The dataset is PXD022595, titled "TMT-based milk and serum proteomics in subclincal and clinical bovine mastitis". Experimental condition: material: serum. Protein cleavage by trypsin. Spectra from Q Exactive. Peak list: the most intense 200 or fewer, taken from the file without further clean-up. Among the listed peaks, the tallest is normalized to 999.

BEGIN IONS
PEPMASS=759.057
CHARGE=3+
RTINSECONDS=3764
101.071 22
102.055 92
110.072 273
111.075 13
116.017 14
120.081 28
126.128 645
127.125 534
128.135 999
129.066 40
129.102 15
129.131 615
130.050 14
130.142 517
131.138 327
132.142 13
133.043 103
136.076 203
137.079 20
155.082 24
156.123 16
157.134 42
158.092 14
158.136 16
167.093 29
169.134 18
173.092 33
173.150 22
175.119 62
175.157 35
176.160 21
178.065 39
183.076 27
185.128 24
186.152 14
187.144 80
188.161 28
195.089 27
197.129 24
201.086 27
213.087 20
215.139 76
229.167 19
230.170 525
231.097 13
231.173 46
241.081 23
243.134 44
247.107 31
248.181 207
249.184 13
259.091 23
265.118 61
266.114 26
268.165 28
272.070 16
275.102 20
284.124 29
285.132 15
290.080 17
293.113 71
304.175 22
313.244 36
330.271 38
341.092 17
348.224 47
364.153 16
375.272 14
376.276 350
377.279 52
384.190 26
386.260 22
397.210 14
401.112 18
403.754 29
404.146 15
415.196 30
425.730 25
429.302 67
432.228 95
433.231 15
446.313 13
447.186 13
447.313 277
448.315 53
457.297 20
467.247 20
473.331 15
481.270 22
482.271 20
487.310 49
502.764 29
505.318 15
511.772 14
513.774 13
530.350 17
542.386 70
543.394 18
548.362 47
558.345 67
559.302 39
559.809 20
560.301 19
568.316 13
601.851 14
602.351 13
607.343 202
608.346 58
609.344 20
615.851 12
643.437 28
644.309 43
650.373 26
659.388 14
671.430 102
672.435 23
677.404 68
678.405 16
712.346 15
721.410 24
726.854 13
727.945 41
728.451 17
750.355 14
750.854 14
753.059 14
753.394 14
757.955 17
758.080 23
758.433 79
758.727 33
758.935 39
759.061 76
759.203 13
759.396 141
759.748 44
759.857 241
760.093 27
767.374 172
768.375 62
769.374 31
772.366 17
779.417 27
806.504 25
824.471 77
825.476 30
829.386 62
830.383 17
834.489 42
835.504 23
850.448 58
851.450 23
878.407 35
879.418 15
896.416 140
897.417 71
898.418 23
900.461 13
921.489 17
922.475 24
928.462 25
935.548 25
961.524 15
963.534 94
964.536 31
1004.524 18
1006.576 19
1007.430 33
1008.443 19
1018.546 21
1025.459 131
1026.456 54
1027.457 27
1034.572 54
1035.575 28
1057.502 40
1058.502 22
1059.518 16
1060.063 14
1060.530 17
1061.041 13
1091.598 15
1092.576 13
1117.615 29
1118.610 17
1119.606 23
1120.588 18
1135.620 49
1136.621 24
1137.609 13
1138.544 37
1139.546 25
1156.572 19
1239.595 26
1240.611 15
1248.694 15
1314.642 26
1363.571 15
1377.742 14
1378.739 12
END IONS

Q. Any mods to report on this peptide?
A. Affirmative: a TMT 6/10/11-plex tag on the N-terminus and a TMT 6/10/11-plex tag on K17.

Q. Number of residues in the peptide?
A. It has 17 residues.

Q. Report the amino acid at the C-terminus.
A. It is lysine (K).

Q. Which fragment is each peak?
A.
101.071 immonium Q
102.055 immonium E
110.072 immonium H
111.075 immonium H 13C
120.081 immonium F
126.128 reporter ion
127.125 reporter ion
128.135 reporter ion
129.131 reporter ion
130.142 reporter ion
131.138 reporter ion
132.142 reporter ion 13C
230.170 tag ion
231.173 tag ion 13C
376.276 y1
377.279 y1 13C
429.302 y2-H2O
432.228 b2
433.231 b2 13C
447.313 y2
448.315 y2 13C
481.270 y6²⁺
530.350 y3-H2O
548.362 y3
644.309 b4
659.388 y4-H2O
677.404 y4
678.405 y4 13C
753.059 parent-H2O³⁺
753.394 parent-H2O³⁺ 13C
759.061 parent³⁺
759.396 parent³⁺ 13C
772.366 b5
824.471 y5
825.476 y5 13C
829.386 b6
830.383 b6 13C
900.461 a7
922.475 y15²⁺
928.462 b7
961.524 y6
1018.546 y7
1057.502 b8
1058.502 b8 13C
1119.606 y8
1156.572 b9
1239.595 b10-H2O
1314.642 b11

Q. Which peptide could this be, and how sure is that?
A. (tmt)-SDPDQGVEVTGHFETAK(tmt)
Estimated probability: 99%

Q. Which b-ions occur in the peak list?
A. b2, b4, b5, b6, b7, b8, b9 and b11.

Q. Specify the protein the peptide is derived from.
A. Inter-alpha-trypsin inhibitor heavy chain H4 (ITIH4, Q3T052), residues 747 to 763.

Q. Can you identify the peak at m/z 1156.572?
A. That's b9 at m/z 1156.572, in other words the first 9 residues (SDPDQGVEV), charge 1+.

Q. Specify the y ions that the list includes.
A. y1, y2, y3, y4, y5, y6, y7, y8 and y15.